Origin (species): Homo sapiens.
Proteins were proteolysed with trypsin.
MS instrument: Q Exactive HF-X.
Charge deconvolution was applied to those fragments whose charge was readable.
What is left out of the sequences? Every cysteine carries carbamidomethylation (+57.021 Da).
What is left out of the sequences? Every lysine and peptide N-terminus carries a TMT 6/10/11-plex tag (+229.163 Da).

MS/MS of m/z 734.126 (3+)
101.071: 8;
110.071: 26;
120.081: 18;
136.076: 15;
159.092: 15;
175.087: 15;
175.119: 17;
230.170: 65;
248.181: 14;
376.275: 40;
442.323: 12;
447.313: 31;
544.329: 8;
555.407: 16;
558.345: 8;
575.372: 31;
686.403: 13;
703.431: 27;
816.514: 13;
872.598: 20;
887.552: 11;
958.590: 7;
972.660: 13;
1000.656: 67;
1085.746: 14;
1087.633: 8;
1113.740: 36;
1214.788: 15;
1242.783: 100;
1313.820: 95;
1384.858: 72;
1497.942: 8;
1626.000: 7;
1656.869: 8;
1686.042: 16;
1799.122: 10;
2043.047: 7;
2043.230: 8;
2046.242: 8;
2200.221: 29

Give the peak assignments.
101.07 (immonium Q) | 230.17 (tag ion) | 376.28 (y1) | 447.31 (y2) | 558.35 (y3-NH3) | 575.37 (y3) | 686.40 (y4-NH3) | 703.43 (y4) | 816.51 (y5) | 872.60 (b4) | 887.55 (y6) | 958.59 (y7) | 972.66 (a5) | 1000.66 (b5) | 1085.75 (a6) | 1087.63 (y8) | 1113.74 (b6) | 1214.79 (a7) | 1242.78 (b7) | 1313.82 (b8) | 1384.86 (b9) | 1497.94 (b10) | 1626.00 (b11)

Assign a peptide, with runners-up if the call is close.
TKLAQLEAALQQAK [99%]

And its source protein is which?
Keratin, type II cytoskeletal 80 (KRT80, Q6KB66), residues 343 to 356.